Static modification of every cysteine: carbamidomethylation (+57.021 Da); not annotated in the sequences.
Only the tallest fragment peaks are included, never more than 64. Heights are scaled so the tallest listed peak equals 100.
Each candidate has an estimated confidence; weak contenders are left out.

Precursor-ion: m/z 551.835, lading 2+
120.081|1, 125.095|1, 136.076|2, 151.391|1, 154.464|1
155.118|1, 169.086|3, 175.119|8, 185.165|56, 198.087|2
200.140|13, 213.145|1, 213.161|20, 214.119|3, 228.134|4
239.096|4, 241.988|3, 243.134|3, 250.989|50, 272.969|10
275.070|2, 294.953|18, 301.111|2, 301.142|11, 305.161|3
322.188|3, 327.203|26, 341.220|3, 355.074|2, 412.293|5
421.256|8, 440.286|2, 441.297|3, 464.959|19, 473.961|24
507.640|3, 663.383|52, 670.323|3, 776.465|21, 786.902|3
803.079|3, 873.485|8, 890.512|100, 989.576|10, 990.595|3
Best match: LVNLLEVFR
Confidence: 0.50
Runners-up: LVNLIEVFR, probability 0.50
Fragment ions for the first candidate: 120.081 is immonium F, 175.119 is y(1), 185.165 is a(2), 200.140 is int. NL-CO, 213.161 is b(2), 214.119 is int. VN, 228.134 is int. NL, 243.134 is int. LE, 305.161 is y(2)-NH3, 322.188 is y(2), 327.203 is b(3), 341.220 is int. NLL, 412.293 is a(4), 421.256 is y(3), 440.286 is b(4), 663.383 is y(5), 776.465 is y(6), 873.485 is y(7)-NH3, 890.512 is y(7), 989.576 is y(8)

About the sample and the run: The origin of the sample is Homo sapiens. For these spectra the fragmentation method was HCD.